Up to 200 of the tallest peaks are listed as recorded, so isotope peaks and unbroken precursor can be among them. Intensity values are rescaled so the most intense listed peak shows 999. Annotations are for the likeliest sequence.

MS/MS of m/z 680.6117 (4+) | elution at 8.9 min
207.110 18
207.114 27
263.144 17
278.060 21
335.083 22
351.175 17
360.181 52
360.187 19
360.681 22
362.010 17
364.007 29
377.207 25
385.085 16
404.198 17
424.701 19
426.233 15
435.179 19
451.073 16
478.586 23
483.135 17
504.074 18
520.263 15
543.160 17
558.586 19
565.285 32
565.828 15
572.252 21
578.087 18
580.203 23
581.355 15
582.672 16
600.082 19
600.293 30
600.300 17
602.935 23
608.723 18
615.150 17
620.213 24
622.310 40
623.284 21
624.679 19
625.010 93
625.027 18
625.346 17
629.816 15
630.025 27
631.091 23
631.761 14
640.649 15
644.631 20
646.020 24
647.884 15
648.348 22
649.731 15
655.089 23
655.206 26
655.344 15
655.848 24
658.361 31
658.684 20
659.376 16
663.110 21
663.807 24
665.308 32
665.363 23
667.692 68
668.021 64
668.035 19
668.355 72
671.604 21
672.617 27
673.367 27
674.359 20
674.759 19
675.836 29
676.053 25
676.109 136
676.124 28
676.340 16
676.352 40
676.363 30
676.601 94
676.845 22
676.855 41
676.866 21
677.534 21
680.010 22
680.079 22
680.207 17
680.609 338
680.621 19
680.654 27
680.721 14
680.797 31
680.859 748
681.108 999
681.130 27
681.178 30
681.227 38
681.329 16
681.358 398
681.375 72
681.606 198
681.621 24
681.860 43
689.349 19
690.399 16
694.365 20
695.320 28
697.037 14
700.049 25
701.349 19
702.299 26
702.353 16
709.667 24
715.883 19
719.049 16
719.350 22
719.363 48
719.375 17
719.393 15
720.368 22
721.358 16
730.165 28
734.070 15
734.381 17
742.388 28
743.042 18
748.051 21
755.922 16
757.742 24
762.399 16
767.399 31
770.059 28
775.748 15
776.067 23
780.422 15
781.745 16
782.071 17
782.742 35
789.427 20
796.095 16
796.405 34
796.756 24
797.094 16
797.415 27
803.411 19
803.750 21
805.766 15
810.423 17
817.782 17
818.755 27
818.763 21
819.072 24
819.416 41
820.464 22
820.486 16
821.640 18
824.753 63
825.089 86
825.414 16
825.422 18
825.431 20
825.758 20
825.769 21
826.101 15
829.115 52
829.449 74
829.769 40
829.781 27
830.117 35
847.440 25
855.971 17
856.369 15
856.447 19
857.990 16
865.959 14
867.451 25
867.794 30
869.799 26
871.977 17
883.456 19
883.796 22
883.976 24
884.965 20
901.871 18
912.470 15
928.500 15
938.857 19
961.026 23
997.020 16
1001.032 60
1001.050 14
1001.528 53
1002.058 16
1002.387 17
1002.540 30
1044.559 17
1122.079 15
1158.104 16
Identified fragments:
y3 +EKT	377.207
y5 +ST	565.285
y6 +G	622.310
y7 +P	719.363
y7^2	360.181
y8^2 +E	424.701
y16^2	912.470
y19^3 +KYR	757.742
y20^3 +D	796.095
y21^3 +V	829.115
y22^3 +Y	883.456
b11^2	715.883
b14^2 +KAL	871.977
b15^3 +E	624.679
b16^2 +E	1001.032
b16^3	667.692
b17^3 +P	700.049
b18^3 +G	719.049
b19^3 +S	748.051
b20^3 +T	781.745
b21^3 +E	824.753
b22^3 +K	867.451
y7-H2O	701.349
y7-H2O^2	351.175
a2	207.114
parent-H2O^4	676.109
parent-NH3^4	676.352
parent^4	680.609
PGSTEK internal	600.300
y7^2 M+1	360.681
b16^3 M+1	668.021
b16^3 M+2	668.355
parent-NH3^4 M+1	676.601
parent-NH3^4 M+2	676.855
y7-H2O M+1	702.353
y7 M+1	720.368
b21^3 M+1	825.089
b21^3 M+2	825.422
b21^3 M+3	825.758
y21^3 M+1	829.449
y21^3 M+2	829.781
y21^3 M+3	830.117
y22^3 M+1	883.796
b16^2 M+1	1001.528
Match: AYVDKYRYSRKKALEEPGSTEKT (near certain, 99%)
Share of listed intensity explained: 26%
Bonds covered: 15 of 22
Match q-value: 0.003
Protein match: MKIAA3013 protein (Scaf11, Q6ZPE9)
Position in protein: 1439-1461
Species: Mus musculus
Measured neutral mass: 2718.418 Da
Residues whose order the peaks leave open: K5-R7, Y8-K11, K12-L14

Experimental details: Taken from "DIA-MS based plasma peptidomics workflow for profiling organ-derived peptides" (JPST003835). Organism of origin: Mus musculus. The peptides were not produced by a protease digestion step. The measurements were made on timsTOF HT.